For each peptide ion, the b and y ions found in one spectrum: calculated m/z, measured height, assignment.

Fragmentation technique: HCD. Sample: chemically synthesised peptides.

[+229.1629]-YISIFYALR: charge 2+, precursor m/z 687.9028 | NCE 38
(175.119,100.0)[y1+] (288.203,6.0)[y2+] (359.240,6.0)[y3+] (393.234,66.0)[b1+]
(506.318,27.0)[b2+] (522.303,6.0)[y4+] (593.350,34.0)[b3+] (669.372,15.0)[y5+]
(706.434,59.0)[b4+] (853.502,81.0)[b5+] (869.488,33.0)[y7+] (982.572,44.0)[y8+]
(1016.565,29.0)[b6+] (1087.603,29.0)[b7+] (1200.687,14.0)[b8+]

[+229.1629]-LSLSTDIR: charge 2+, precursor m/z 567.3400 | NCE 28
(175.119,4.0)[y1+] (288.203,100.0)[y2+] (343.254,4.0)[b1+] (430.286,1.0)[b2+]
(543.370,2.0)[b3+] (630.402,1.0)[b4+] (791.426,2.0)[y7+] (846.477,50.0)[b6+]
(959.561,1.0)[b7+]

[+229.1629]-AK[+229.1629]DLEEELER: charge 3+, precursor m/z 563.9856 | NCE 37
(175.119,67.0)[y1+] (301.207,7.0)[b1+] (304.162,4.0)[y2+] (329.736,6.0)[b2++]
(387.250,96.0)[b3++] (417.246,20.0)[y3+] (443.792,12.0)[b4++] (508.313,32.0)[b5++]
(546.288,15.0)[y4+] (572.834,46.0)[b6++] (637.356,100.0)[b7++] (675.331,17.0)[y5+]
(693.898,26.0)[b8++] (695.375,10.0)[y9++] (758.419,37.0)[b9++] (773.492,2.0)[b3+]
(804.373,9.0)[y6+] (917.457,44.0)[y7+] (1032.484,7.0)[y8+] (1144.661,2.0)[b6+]
(1273.704,2.0)[b7+]

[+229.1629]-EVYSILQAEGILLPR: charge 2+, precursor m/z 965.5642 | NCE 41
(175.119,17.0)[y1+] (272.172,31.0)[y2+] (359.213,100.0)[b1+] (385.256,10.0)[y3+]
(458.281,47.0)[b2+] (498.340,9.0)[y4+] (611.424,3.0)[y5+] (621.345,34.0)[b3+]
(668.445,37.0)[y6+] (708.377,55.0)[b4+] (797.488,5.0)[y7+] (821.461,47.0)[b5+]
(868.525,11.0)[y8+] (934.545,28.0)[b6+] (996.584,12.0)[y9+] (1062.603,14.0)[b7+]
(1109.668,17.0)[y10+] (1133.640,6.0)[b8+] (1222.752,8.0)[y11+] (1262.683,5.0)[b9+]
(1309.784,16.0)[y12+] (1319.704,9.0)[b10+] (1432.788,2.0)[b11+] (1472.847,16.0)[y13+]
(1571.916,10.0)[y14+]

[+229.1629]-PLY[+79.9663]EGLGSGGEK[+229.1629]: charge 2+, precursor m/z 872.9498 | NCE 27
(376.276,100.0)[y1+] (440.307,43.0)[b2+] (505.318,18.0)[y2+] (562.340,15.0)[y3+]
(619.361,35.0)[y4+] (683.337,47.0)[b3+] (706.393,35.0)[y5+] (763.415,76.0)[y6+]
(812.379,77.0)[b4+] (869.401,20.0)[b5+] (876.499,22.0)[y7+] (933.520,78.0)[y8+]
(982.485,54.0)[b6+] (1039.506,24.0)[b7+] (1062.563,26.0)[y9+] (1126.538,8.0)[b8+]
(1183.560,12.0)[b9+] (1305.593,17.0)[y10+] (1369.624,34.0)[b11+] (1418.677,10.0)[y11+]